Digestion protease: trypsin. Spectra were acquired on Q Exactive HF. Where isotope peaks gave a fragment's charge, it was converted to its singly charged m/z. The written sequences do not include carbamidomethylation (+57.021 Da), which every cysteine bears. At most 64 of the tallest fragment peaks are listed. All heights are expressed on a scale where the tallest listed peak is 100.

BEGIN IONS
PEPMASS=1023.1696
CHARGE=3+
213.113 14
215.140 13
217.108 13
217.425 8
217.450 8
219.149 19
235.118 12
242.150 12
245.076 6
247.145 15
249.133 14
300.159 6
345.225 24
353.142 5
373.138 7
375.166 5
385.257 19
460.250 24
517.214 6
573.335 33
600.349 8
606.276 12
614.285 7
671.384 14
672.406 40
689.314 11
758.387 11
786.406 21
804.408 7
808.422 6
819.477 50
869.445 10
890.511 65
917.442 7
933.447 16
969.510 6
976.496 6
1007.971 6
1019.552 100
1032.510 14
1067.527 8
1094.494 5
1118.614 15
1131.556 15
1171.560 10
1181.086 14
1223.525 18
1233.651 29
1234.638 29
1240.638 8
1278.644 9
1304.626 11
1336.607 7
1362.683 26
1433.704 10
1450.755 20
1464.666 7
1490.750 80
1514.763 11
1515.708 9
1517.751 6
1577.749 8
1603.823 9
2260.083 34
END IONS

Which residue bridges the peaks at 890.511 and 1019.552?
Subtraction gives 129.041, which matches the residue mass of glutamate (E) (129.043).

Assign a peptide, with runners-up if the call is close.
EISFETMQQELQIGAEDVEAFVIDAVR - near certain, 99%

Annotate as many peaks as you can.
345.225 [y(3)], 460.250 [y(4)], 573.335 [y(5)], 672.406 [y(6)], 819.477 [y(7)], 890.511 [y(8)], 1019.552 [y(9)], 1118.614 [y(10)], 1233.651 [y(11)], 1362.683 [y(12)], 1433.704 [y(13)], 1490.750 [y(14)], 1603.823 [y(15)], 1181.086 [y(21)²⁺], 606.276 [b(5)], 1094.494 [b(9)], 1223.525 [b(10)], 1336.607 [b(11)], 1464.666 [b(12)], 1577.749 [b(13)], 689.314 [b(6)-H2O], 215.140 [a(2)], 219.149 [FV-CO internal], 242.150 [LQ internal], 245.076 [ED internal], 247.145 [FV internal], 373.138 [GAED internal]

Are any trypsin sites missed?
None were missed.

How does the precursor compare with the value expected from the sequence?
From the calculated m/z, 1023.1691, an error of +0.5 ppm follows.

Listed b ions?
b5, b9, b10, b11, b12 and b13.

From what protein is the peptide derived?
Eukaryotic translation initiation factor 3 subunit M (eif3m, Q7T3B0), residues 291 to 317.